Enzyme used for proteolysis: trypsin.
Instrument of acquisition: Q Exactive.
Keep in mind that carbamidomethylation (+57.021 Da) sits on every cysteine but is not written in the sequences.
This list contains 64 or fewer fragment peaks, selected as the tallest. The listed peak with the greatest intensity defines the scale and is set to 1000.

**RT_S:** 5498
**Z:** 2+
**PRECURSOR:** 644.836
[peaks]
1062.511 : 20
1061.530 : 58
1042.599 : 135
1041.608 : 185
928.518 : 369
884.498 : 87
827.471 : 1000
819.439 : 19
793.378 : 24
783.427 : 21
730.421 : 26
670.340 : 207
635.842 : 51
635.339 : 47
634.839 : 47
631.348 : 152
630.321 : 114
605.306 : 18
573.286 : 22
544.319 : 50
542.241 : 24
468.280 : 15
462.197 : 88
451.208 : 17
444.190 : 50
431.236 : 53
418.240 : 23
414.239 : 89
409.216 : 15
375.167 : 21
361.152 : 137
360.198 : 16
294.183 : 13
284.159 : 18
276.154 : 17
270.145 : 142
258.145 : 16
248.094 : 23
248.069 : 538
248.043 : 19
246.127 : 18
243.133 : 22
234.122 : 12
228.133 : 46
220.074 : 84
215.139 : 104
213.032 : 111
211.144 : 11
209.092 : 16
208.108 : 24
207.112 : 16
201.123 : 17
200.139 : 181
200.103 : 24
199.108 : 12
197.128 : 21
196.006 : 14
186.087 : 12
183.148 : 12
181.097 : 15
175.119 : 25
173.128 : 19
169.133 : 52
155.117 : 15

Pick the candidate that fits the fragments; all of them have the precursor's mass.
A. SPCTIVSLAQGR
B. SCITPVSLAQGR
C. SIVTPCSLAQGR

SCITPVSLAQGR, option B. The matched b and y ions number 6 for A, 13 for B and 6 for C.

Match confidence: 99%
Peak identities:
169.133  int PV-CO
173.128  int SL-CO
175.119  y1
181.097  int TP-H2O
186.087  int QG
197.128  int PV
199.108  int TP
200.103  int AQ
201.123  int SL
215.139  int IT
220.074  a2
248.069  b2
284.159  int PVS
360.198  y3
361.152  b3
375.167  int CIT
414.239  y8²⁺
431.236  y4
444.190  b4-H2O
462.197  b4
468.280  int PVSLA
544.319  y5
631.348  y6
730.421  y7
827.471  y8
928.518  y9
1041.608  y10